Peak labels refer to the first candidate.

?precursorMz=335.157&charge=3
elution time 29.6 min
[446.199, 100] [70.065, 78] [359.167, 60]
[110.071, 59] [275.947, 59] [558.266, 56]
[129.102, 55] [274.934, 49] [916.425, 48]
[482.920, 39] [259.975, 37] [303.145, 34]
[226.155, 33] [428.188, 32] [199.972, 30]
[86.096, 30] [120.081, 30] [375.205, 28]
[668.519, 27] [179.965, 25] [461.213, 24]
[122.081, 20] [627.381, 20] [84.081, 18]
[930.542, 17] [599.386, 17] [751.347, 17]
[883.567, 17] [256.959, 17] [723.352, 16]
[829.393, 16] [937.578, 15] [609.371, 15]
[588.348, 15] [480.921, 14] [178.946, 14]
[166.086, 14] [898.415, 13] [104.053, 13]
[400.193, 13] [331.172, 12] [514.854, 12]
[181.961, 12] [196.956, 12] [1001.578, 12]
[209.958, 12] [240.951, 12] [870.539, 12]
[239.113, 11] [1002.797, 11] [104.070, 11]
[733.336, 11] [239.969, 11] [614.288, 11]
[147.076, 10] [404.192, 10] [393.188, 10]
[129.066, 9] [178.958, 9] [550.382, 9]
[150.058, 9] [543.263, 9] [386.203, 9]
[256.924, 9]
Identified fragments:
- 166.09: y1 +F
- 303.15: y2 +H
- 404.19: y3 +T
- 461.21: y4 +G
- 558.27: y5 +P
- 829.39: y7 +RD
- 916.43: y8 +S
- 331.17: b3 +SSR
- 446.20: b4 +D
- 898.42: y8-H2O
- 428.19: b4-H2O
- 147.08: a2
- 359.17: int SRD
- 393.19: int PGTH
- 70.07: P immonium
- 110.07: H immonium
- 120.08: F immonium
Peptide: SSRDPGTHF
Chance of being right: 0.99
Modified residues: none
Formula: C42H62N14O15
Theoretical neutral mass: 1002.4519 Da
Order not shown by the fragments: none

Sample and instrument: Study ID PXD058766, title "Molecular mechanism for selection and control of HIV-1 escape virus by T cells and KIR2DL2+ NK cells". The study covers Homo sapiens and Human immunodeficiency virus 1. The sample: strain: CD4.221-C*12:02; material: B lymphoblastoid cells; treatment: HIV-1 NL4-3 infection; genotype: virus wild type; time: 3 days post infection; extract: HLA class I peptides (W6/32 immunoprecipitation); fraction: odd fraction pool. The peptides were measured without protease digestion. Spectra from Q Exactive HF.